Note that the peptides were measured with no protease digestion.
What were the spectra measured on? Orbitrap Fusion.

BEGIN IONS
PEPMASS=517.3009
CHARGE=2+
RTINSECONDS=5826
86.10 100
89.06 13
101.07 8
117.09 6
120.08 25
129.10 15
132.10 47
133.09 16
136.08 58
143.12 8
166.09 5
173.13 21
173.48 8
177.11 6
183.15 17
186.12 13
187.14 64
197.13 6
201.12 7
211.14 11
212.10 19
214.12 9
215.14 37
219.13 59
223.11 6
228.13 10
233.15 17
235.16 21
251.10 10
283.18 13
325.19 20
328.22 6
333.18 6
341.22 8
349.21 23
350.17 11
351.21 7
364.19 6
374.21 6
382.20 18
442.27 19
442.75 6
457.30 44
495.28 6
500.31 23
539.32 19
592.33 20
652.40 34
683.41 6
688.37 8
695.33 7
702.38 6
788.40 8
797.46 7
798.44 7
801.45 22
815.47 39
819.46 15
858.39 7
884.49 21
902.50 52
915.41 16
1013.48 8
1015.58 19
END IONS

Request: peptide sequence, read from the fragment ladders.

Given a precursor m/z of 517.3009 and a charge of 2+, the neutral mass equals 1032.587 Da.

Stepping through the y ions from the C-terminus, beginning from water plus a proton (19.018):
y1 132.10: +113.08 = L/I
y2 219.13: +87.03 = S
y3 382.20: +163.07 = Y
y4 495.28: +113.08 = L/I
y5 592.33: +97.05 = P
y7 819.46: +227.13 = possibly A + R, or L/I + N, or Q + V (order not shown)
Difference between MH+ and the last y ion: 214.13 = possibly L/I + T (order not shown)

Reading the b ions from the N-terminus, with a proton (1.007) as the start:
b2 215.14: +214.13 = possibly L/I + T (order not shown)
b3 328.22: +113.08 = L/I
b4 442.27: +114.05 = N
b5 539.32: +97.05 = P
b6 652.40: +113.08 = L/I
b7 815.47: +163.07 = Y
b8 902.50: +87.03 = S
(MH+ - H2O) less the final b ion: 113.08 = L/I

Result: [214.13 Da]LNPLYSL, incomplete where a mass is shown. L is written for L/I.

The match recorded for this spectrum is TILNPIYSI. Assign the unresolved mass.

- TI: calculated 214.132, observed 214.13
Whole peptide: calculated 1032.586 Da, measured 1032.587.

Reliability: 0.99
Interpreted peaks: 86.10 immonium L/I; 132.10 y1; 136.08 immonium Y; 183.15 int PI-CO; 187.14 a2; 197.13 b2-H2O; 201.12 y2-H2O; 211.14 int PI; 212.10 int NP; 215.14 b2; 219.13 y2; 223.11 int YS-CO; 228.13 int LN; 251.10 int YS; 325.19 int LNP; 328.22 b3; 341.22 int ILN; 364.19 y3-H2O; 374.21 int PIY; 382.20 y3; 442.27 b4; 495.28 y4; 539.32 b5; 592.33 y5; 652.40 b6; 688.37 y6-H2O; 797.46 b7-H2O; 798.44 b7-NH3; 801.45 y7-H2O; 815.47 b7; 819.46 y7; 884.49 b8-H2O; 902.50 b8